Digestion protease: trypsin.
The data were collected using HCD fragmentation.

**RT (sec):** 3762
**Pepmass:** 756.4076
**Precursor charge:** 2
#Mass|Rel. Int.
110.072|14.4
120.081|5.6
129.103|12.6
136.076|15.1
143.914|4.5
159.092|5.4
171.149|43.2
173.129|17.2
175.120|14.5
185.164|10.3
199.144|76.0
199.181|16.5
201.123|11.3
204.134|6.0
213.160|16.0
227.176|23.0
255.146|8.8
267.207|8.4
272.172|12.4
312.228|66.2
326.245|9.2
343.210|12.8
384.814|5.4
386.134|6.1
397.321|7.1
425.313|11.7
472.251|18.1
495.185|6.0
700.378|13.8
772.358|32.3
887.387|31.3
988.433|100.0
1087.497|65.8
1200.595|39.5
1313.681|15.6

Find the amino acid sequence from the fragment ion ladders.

Taking the precursor at m/z 756.4076 with its charge of 2+, we get a neutral mass of 1510.801 Da.

y-ion ladder, read starting at the C-terminus, from H2O plus a proton (19.018):
y1 175.120: +156.102 = R
y2 272.172: +97.052 = P
y3 343.210: +71.038 = A
y4 472.251: +129.041 = E
y? 772.358: +300.107 = a gap that fits H + Y, or N + W (order open)
y? 887.387: +115.029 = D
y? 988.433: +101.046 = T
y? 1087.497: +99.064 = V
y? 1200.595: +113.098 = L/I
y? 1313.681: +113.086 = L/I
What remains between the final y ion and the whole peptide (MH+)? 198.13 = a gap consistent with V + V

Series: b; read from: N-terminus; start: a proton (1.007):
b2 199.144: +198.137 = a gap consistent with V + V
b3 312.228: +113.084 = L/I
b4 425.313: +113.085 = L/I

The steps fix <198.137>LLVTD<300.107>EAPR, where a mass stands for residues that they leave open. Mass does not tell L from I, so L stands for either.

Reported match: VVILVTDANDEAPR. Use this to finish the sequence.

Gap 198.137 -> VV (198.137)
Gap 300.107 -> AND (300.107)
Its calculated mass is 1510.799 Da, and the precursor gives 1510.801.

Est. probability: 99%
Annotation:
y9 988.433
b2 199.144
b3 312.228
y10 1087.497
a2 171.149
y11 1200.595
y7 772.358
y8 887.387
int(IL) 227.176
y4 472.251
int(VT-CO) 173.129
int(IL-CO) 199.181
int(VI) 213.160
y12 1313.681
y1 175.120
y3 343.210
y2 272.172
b4 425.313
int(VT) 201.123
int(VI-CO) 185.164
int(VIL) 326.245
y2-NH3 255.146
a4 397.321